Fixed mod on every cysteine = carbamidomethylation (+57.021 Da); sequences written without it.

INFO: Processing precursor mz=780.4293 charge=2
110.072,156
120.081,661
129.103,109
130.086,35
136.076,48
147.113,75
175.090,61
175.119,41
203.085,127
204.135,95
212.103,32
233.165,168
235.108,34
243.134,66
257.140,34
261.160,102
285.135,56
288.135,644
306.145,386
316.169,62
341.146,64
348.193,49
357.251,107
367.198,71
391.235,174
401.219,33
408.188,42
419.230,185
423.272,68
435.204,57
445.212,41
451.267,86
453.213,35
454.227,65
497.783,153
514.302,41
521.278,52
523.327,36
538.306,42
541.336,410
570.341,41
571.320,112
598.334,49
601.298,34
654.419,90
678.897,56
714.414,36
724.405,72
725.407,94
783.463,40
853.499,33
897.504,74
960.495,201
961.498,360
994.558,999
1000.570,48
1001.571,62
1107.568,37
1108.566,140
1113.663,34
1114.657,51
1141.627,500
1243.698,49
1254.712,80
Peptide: ASFIFPNELPSPLK
Probability correct: 0.99
Also possible: none
Modifications: none
Chemical formula: C75H114N16O20
Theoretical neutral mass: 1558.8395 Da
Intensity explained: 68%
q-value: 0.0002
Taxon: Photorhabdus laumondii
Measured neutral mass: 1558.844 Da
Order not fixed by the main ion series: A1-F3, P10-S11, P12-L13
Annotation: 147.113: y1+, 357.251: y3+, 541.336: y5+, 654.419: y6+, 783.463: y7+, 897.504: y8+, 994.558: y9+, 497.783: y9++, 1141.627: y10+, 571.320: y10++, 1254.712: y11+, 306.145: b3+, 419.230: b4+, 129.103: y1-H2O+, 130.086: y1-NH3+, 523.327: y5-H2O+, 288.135: b3-H2O+, 401.219: b4-H2O+, 391.235: a4+, 212.103: int(PN), 233.165: int(FI-CO), 235.108: int(SF), 243.134: int(EL), 261.160: int(FI), 341.146: int(PNE), 348.193: int(SFI), 454.227: int(PNEL), 120.081: immonium F

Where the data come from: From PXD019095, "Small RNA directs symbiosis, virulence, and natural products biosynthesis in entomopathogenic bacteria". Sample species: Photorhabdus laumondii. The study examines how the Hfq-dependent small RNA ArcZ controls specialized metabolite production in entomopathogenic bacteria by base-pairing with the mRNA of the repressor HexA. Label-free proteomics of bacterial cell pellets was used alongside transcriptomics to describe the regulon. The digestion used trypsin. The mass spectrometer used for acquisition was Q Exactive.